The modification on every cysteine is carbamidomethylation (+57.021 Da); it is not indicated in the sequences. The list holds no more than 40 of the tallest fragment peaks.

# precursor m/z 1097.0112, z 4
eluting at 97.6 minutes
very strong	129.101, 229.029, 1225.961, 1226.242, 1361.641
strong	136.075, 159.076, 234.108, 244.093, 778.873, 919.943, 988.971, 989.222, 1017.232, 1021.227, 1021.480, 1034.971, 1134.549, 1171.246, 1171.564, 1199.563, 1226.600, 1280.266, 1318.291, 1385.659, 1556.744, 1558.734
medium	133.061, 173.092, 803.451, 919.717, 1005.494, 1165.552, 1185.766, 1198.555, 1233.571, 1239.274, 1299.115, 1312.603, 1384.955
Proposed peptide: KFWEVISDEHGIDPTGTYHGDSDLQLDRISVYYNEATGG
Confidence in the match: uncertain
Measured neutral mass: 4384.016 Da
Explained peaks:
133.061 → y2
234.108 → y3
803.451 → b6
1005.494 → b8
1134.549 → b9
1556.744 → b13
778.873 → b13^2+
1171.246 → b31^3+
1312.603 → y12-17
136.075 → imm Y

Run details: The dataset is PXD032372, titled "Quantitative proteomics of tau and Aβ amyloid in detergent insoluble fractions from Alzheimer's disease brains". Organism: Homo sapiens. Sample details: material: frontal cortex; clinical group: Alzheimer's disease. The proteins were cleaved with Lys-N. Instrument: Orbitrap Eclipse, HCD.